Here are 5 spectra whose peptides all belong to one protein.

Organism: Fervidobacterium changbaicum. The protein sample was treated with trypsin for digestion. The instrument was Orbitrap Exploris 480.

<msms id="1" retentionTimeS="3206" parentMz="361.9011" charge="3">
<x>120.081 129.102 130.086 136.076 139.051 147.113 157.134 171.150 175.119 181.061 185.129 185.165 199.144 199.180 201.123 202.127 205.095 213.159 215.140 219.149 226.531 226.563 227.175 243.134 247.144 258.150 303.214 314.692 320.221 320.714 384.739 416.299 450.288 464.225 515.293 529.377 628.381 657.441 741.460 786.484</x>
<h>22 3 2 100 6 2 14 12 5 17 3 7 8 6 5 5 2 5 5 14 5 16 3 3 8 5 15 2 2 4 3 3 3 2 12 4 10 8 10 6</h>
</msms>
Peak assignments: y1 147.11, y2 303.21, y3 416.30, y4 529.38, y5 657.44, y6 786.48, y7^2 450.29, b2 185.13, y1-H2O 129.10, y1-NH3 130.09, y5-NH3^2 320.71, y6-H2O^2 384.74, a2 157.13
Peptide matches:
* ALLEQIIRK (confidence 99%)

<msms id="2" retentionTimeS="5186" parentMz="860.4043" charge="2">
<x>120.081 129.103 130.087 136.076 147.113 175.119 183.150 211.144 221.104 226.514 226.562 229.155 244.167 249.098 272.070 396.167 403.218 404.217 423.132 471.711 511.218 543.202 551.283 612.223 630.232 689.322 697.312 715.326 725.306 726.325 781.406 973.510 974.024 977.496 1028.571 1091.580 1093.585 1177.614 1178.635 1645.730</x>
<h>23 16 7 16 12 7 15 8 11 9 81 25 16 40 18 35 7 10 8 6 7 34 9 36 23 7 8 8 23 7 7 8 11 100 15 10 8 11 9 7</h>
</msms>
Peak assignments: y1 147.11, y4 404.22, y5 551.28, y9 977.50, y11 1177.61, b2 249.10, b3 396.17, b4 543.20, b5 630.23, y1-H2O 129.10, y1-NH3 130.09, b5-H2O 612.22, b6-H2O 725.31, a2 221.10, internal-IP-CO 183.15, internal-IP 211.14, Imm-F 120.08
Peptide matches:
* (-17.03)-QHFM(+15.99)SIPSELFDAAK (confidence 99%)

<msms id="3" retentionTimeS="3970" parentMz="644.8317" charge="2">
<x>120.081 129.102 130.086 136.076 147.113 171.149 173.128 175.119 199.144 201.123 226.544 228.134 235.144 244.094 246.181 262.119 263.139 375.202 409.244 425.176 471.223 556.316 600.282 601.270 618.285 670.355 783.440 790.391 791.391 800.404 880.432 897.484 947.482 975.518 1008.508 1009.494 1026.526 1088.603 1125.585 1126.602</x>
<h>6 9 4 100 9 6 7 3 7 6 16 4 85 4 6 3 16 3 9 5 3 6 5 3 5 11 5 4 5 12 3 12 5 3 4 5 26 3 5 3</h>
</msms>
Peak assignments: y1 147.11, y2 246.18, y3 409.24, y4 556.32, y5 670.36, y6 783.44, y7 897.48, y8 1026.53, y9 1125.59, b2 263.14, y1-H2O 129.10, y1-NH3 130.09, y8-H2O 1008.51, y8-NH3 1009.49, a2 235.14, internal-NI 228.13, internal-EN 244.09, internal-NF 262.12, internal-INF 375.20, internal-ENIN 471.22, Imm-F 120.08, Imm-Y 136.08
Peptide matches:
* YVENINFYVK (confidence 99%)

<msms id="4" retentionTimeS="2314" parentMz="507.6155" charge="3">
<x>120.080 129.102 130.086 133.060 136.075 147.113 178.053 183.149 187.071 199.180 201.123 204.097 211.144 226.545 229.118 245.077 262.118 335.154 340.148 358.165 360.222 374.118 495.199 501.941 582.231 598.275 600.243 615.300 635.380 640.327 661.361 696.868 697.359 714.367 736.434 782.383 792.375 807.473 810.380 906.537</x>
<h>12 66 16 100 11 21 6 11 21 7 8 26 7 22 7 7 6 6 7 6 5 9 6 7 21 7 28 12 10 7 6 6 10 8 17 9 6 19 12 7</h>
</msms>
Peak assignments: y1 147.11, y3 360.22, y5 635.38, y6 736.43, y7 807.47, y8 906.54, y11^2 640.33, y12^2 696.87, b5 615.30, b6 714.37, y1-H2O 129.10, y1-NH3 130.09, b5-NH3 598.28, precursor-NH3^3 501.94, internal-DEE 374.12, Imm-F 120.08
Peptide matches:
* KLDEEVATKFNVK (confidence 99%)

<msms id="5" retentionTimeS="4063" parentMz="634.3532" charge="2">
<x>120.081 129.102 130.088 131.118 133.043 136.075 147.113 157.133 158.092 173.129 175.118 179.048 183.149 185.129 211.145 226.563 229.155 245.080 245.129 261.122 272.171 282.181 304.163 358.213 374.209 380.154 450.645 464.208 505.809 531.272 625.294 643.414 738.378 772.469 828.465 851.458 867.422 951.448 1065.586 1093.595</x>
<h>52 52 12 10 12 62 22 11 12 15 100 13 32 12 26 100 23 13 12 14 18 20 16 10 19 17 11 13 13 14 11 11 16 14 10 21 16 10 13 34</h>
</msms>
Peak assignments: y1 175.12, y2 304.16, y5 643.41, y6 772.47, b5 625.29, b6 738.38, b7 851.46, b9 1093.60, y1-NH3 158.09, y8-NH3^2 505.81, b3-NH3 380.15
Peptide matches:
* (-17.03)-QERVELLIER (confidence 99%)

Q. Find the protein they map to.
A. Carbohydrate ABC transporter permease (CBS1_09110, A0AAE5XDI3).

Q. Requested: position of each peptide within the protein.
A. YVENINFYVK (264-273), QERVELLIER (298-307), ALLEQIIRK (315-323), KLDEEVATKFNVK (336-348), QHFMSIPSELFDAAK (600-614).

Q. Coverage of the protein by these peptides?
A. Residues covered: 57; residues in the protein: 716; coverage: 8%.